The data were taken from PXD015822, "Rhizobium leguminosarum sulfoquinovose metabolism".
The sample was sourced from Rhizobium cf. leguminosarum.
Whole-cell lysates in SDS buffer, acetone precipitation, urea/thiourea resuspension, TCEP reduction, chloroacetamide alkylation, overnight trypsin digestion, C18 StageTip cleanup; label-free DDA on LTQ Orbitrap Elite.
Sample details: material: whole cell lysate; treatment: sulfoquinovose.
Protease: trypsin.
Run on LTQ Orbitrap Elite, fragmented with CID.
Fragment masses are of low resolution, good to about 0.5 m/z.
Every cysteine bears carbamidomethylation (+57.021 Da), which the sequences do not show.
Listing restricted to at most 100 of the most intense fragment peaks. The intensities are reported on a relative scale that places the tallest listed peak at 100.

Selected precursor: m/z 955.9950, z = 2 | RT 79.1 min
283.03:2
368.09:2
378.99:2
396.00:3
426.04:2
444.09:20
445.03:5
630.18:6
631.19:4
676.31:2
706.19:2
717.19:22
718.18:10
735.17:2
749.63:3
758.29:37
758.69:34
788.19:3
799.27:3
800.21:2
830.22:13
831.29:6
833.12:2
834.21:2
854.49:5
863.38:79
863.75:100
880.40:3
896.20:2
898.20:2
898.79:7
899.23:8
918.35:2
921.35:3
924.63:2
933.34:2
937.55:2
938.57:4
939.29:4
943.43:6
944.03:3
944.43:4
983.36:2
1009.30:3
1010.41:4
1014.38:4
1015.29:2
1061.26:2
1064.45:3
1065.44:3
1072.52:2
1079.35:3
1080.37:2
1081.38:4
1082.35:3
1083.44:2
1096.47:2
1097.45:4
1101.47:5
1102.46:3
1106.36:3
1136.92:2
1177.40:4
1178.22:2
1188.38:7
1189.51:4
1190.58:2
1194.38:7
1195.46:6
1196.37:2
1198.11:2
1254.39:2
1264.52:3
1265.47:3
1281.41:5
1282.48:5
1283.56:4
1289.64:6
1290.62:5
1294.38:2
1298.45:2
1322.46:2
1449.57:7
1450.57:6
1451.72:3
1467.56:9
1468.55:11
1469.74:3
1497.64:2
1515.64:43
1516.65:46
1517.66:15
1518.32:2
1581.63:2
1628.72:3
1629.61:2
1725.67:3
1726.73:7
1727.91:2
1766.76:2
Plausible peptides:
1. NAPLPETSSAIISWPEAK (almost certain)
Molecular formula: C86H135N21O28
Precursor mass error: -1.6 ppm
Backbone bonds with an ion: 13 of 17
Ion assignments:
- 283.03: b3
- 378.99: b4-NH3
- 396.00: b4
- 444.09: y4
- 445.03: y4 isotope
- 630.18: y5
- 706.19: b7-NH3
- 717.19: y6
- 718.18: y6 isotope
- 758.29: y14²⁺
- 830.22: y7
- 831.29: y7 isotope
- 863.75: y16²⁺
- 880.40: b9-NH3
- 898.79: y17²⁺
- 943.43: y8
- 1014.38: y9
- 1015.29: y9 isotope
- 1064.45: b11-NH3
- 1081.38: b11
- 1082.35: b11 isotope
- 1101.47: y10
- 1102.46: y10 isotope
- 1177.40: b12-NH3
- 1178.22: b12-NH3 isotope
- 1188.38: y11
- 1189.51: y11 isotope
- 1194.38: b12
- 1195.46: b12 isotope
- 1264.52: b13-NH3
- 1265.47: b13-NH3 isotope
- 1281.41: b13
- 1289.64: y12
- 1290.62: y12 isotope
- 1449.57: b14-H2O
- 1467.56: b14
- 1497.64: y14-H2O
- 1515.64: y14
- 1516.65: y14 isotope
- 1628.72: y15
- 1629.61: y15 isotope
- 1725.67: y16